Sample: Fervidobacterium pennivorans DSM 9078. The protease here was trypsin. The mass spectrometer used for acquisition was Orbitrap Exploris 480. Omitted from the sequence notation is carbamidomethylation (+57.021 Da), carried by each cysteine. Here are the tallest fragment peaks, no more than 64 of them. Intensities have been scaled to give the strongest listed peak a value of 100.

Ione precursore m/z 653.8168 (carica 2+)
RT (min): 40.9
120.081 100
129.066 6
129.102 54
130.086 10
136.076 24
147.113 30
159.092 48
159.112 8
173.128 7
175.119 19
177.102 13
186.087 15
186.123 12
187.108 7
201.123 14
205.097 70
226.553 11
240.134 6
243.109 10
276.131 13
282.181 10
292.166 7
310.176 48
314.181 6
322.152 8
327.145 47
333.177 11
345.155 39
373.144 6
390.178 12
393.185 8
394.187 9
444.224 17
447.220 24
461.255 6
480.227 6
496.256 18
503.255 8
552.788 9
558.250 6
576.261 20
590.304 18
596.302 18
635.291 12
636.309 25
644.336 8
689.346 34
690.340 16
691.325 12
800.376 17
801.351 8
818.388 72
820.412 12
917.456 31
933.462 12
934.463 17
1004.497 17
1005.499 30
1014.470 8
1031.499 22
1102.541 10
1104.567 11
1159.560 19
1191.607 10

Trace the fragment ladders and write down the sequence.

The precursor has m/z 653.8168 and charge 2+, which gives a neutral mass of 1305.619 Da.

y series (read from the C-terminus; start 19.018, water plus a proton):
y1 147.113: +128.095 = K
y ion 333.177: +186.064 = possibly W, or A + D, or E + G (order not shown)
y ion 447.220: +114.043 = N
y ion 576.261: +129.041 = E
y ion 689.346: +113.085 = L/I
y ion 818.388: +129.042 = E
y ion 917.456: +99.068 = V
y ion 1102.541: +185.085 = possibly A + N, or G + Q (order not shown)
y ion 1159.560: +57.019 = G
Subtract the last y ion from the whole peptide (MH+): 147.07 = F

b-ion ladder, read starting at the N-terminus, from a single proton (1.007):
b2 205.097: +204.090 = possibly F + G (order not shown)
b3 276.131: +71.034 = A
b4 390.178: +114.047 = N

Together the steps give FGANVELEN[186.064]K, with each open stretch written as its mass. L stands for leucine or isoleucine, which have the same mass.

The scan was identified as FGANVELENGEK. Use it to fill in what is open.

186.064 Da is GE, whose residues add up to 186.064.
Total: 1305.620 Da calculated, 1305.619 Da from the precursor.

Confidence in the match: confident, 99%
Peak annotations:
mz,ion
147.11,y1 +K
333.18,y3 +GE
447.22,y4 +N
576.26,y5 +E
689.35,y6 +L
818.39,y7 +E
917.46,y8 +V
1102.54,y10 +AN
1159.56,y11 +G
205.10,b2 +FG
276.13,b3 +A
390.18,b4 +N
129.10,y1-H2O
130.09,y1-NH3
558.25,y5-H2O
800.38,y7-H2O
177.10,a2
129.07,int GA
186.09,int AN
243.11,int GAN
120.08,imm(F)